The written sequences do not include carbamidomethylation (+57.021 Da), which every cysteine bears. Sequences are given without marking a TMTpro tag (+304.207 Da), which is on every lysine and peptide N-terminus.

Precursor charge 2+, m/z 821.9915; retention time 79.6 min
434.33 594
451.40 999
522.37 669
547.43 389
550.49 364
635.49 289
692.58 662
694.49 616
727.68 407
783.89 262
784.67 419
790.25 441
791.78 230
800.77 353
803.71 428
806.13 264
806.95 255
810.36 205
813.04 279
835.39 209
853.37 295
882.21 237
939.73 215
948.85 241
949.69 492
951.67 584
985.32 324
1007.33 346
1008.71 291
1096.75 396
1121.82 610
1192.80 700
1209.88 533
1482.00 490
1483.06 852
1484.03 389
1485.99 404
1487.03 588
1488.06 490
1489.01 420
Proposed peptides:
  ELFEQGLAK (prob. 0.99)
Elemental formula: C63[13C]14H125N13[15N]4O21; Calculated mass: 1641.9587 Da; Share of listed intensity explained: 47%; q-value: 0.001; Protein match: Deubiquitinase MYSM1 (MYSM1, Q5VVJ2); Protein's organism: Homo sapiens; Observed mass: 1641.968 Da
Peak annotations: 451.40: y1, 522.37: y2, 635.49: y3, 692.58: y4, 949.69: y6, 1096.75: y7, 1209.88: y8, 434.33: b1, 547.43: b2, 694.49: b3, 951.67: b5, 1008.71: b6, 1121.82: b7, 1192.80: b8, 813.04: parent-H2O^2

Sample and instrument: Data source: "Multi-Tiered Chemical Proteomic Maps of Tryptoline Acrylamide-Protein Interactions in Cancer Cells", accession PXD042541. The sample comes from Homo sapiens. Human cancer cells treated with alkynylated stereoprobes; labelled proteins enriched and analysed by multiplexed chemoproteomic LC-MS/MS on Orbitrap Fusion/Eclipse. The sample: strain: Ramos; material: cells. The peptides come from proteins digested with trypsin. Frag. method: CID. MS2 resolution: low (0.5 m/z tolerance).